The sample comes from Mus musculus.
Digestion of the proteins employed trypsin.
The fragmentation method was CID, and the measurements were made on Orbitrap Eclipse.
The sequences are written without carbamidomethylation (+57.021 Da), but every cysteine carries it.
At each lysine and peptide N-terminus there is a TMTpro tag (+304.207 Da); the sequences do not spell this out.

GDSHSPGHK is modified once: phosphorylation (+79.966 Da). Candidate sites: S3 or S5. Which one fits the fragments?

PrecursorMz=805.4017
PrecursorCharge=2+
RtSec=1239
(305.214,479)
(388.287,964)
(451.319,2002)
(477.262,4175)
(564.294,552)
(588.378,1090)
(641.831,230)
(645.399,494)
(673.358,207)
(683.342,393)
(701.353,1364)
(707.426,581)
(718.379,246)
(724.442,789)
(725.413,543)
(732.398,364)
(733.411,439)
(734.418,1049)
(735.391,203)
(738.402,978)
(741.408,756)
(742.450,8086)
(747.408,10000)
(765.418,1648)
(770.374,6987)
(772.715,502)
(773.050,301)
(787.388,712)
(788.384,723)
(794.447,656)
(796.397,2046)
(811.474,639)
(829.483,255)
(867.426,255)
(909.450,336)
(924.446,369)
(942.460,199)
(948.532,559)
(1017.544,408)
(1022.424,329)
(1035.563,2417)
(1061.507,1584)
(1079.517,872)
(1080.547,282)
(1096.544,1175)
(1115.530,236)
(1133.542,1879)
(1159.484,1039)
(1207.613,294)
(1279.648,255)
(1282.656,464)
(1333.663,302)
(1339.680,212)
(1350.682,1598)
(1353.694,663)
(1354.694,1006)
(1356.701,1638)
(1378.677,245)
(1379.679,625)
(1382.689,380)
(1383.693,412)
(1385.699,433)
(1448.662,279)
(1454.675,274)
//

Ion(s) b3 at 564.294, b4 at 701.353 and y5 at 909.450: match for S5, no match for S3. S5 is the modified position, so the peptide reads GDSHS(+79.97)PGHK.

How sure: 99%
Peaks accounted for:
305.214  tag ion
451.319  y1
477.262  b2
564.294  b3
588.378  y2
645.399  y3
673.358  a4
683.342  b4-H2O
701.353  b4
724.442  y4-H2O
742.450  y4
770.374  b5-H3PO4
796.397  parent-H2O²⁺
811.474  y5-H3PO4
867.426  b6-H3PO4
909.450  y5
924.446  b7-H3PO4
948.532  y6-H3PO4
1022.424  b7
1035.563  y7-H3PO4
1061.507  b8-H3PO4
1115.530  y7-H2O
1133.542  y7
1159.484  b8